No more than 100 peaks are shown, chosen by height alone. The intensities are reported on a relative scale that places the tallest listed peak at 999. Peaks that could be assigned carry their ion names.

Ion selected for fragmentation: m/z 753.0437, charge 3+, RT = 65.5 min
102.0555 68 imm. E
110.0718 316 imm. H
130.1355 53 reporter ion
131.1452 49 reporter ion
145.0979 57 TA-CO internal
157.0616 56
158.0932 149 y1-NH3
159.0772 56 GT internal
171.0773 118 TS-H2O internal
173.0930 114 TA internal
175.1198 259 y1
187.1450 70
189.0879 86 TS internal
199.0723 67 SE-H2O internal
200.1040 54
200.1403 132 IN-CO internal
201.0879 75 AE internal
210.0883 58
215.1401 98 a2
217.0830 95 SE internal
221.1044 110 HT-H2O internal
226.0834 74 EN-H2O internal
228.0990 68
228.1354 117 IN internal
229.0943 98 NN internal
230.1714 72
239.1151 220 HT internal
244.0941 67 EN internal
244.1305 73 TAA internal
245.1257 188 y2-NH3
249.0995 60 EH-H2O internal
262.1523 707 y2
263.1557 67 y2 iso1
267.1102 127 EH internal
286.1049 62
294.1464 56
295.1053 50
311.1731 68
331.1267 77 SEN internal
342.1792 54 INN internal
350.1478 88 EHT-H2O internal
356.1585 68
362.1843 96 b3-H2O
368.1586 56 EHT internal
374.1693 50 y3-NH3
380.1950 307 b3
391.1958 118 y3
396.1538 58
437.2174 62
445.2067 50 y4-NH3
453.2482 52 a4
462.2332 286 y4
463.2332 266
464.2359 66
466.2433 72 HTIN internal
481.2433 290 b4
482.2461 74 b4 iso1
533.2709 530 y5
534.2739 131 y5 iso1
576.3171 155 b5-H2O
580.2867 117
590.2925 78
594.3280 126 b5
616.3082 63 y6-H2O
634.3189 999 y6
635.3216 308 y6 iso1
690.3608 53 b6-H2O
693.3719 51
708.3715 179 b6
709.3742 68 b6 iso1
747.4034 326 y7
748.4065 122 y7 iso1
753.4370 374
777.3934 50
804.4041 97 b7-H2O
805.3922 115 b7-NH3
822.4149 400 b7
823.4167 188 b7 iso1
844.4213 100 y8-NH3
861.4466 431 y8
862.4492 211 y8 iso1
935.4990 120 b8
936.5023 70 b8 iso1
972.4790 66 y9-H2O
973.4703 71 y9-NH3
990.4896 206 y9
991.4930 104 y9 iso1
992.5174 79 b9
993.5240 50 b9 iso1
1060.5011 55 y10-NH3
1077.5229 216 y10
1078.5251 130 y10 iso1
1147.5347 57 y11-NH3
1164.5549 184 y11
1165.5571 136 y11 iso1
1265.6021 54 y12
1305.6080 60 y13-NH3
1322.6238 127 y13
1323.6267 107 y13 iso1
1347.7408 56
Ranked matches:
- LEHTINNLGTSSENLTAAESR | high, 99%
Mods: none; Chemical formula: C92H153N29O37; Calculated monoisotopic mass: 2256.0982 Da; Precursor error: +4.9 ppm; Explained intensity: 86%; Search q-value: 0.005; Protein match: Flagellin (Dhaf_4189, B8FTV4); Order taken from the database: L1-H3

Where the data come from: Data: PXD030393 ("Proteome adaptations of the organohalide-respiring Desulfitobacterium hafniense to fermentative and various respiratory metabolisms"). Source organism: Desulfitobacterium hafniense DCB-2. Recorded for this sample: strain: DCB-2; material: cells; extract: OFF-Gel peptide fraction; fraction: 02. Enzymatic digestion was performed using trypsin. Spectra were acquired by HCD fragmentation; the instrument was Orbitrap Fusion Lumos.